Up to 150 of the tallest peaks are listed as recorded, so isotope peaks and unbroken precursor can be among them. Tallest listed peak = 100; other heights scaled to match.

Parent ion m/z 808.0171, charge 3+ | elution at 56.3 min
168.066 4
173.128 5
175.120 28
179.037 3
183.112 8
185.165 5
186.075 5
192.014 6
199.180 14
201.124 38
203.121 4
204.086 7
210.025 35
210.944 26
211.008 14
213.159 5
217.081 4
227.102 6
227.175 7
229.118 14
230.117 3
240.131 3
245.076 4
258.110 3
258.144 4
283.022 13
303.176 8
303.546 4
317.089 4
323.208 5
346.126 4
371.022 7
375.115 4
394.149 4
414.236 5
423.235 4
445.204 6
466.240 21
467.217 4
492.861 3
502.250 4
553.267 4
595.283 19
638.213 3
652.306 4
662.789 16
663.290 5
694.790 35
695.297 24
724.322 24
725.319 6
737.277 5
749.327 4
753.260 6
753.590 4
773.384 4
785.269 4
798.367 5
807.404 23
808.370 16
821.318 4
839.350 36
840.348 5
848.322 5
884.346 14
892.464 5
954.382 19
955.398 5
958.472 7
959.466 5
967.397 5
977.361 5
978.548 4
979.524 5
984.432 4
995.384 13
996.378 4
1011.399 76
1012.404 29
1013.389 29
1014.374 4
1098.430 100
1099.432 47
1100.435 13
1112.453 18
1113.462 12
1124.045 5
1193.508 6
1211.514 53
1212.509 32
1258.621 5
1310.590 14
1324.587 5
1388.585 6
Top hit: EVFSSC[Carbamidomethyl]SSEVVLSGDDEEYQR
Confidence: 0.99
PTMs: carbamidomethylation on C6 | Calculated monoisotopic mass: 2421.0278 Da | Error: +0.7 ppm | Share of listed intensity explained: 61% | Backbone bonds with an ion: 14 of 20 | From protein: Neuroblast differentiation-associated protein AHNAK (AHNAK, Q09666) | Protein's organism: Homo sapiens
What each peak is: 175.120 [y(1)+] | 185.165 [internal VL-CO] | 201.124 [a(2)+] | 213.159 [internal VL] | 217.081 [internal SE] | 229.118 [b(2)+] | 245.076 [internal DE] | 258.144 [internal LSG] | 303.176 [y(2)+] | 375.115 [internal SGDD] | 445.204 [b(4)-H2O+] | 466.240 [y(3)+] | 595.283 [y(4)+] | 724.322 [y(5)+] | 725.319 [y(5)+ isotope] | 839.350 [y(6)+] | 840.348 [y(6)+ isotope] | 884.346 [b(8)+] | 954.382 [y(7)+] | 995.384 [b(9)-H2O+] | 1011.399 [y(8)+] | 1012.404 [y(8)+ isotope] | 1013.389 [b(9)+] | 1098.430 [y(9)+] | 1099.432 [y(9)+ isotope] | 1100.435 [y(9)+ 2nd isotope] | 1112.453 [b(10)+] | 1113.462 [b(10)+ isotope] | 1193.508 [b(11)-H2O+] | 1211.514 [b(11)+] | 1212.509 [b(11)+ isotope] | 1310.590 [y(11)+]

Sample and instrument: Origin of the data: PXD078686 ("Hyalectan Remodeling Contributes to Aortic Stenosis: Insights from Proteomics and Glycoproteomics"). This sample is of Homo sapiens origin. The proteins had been digested by trypsin. Peptides were fragmented with HCD and the spectra were recorded on Q Exactive HF.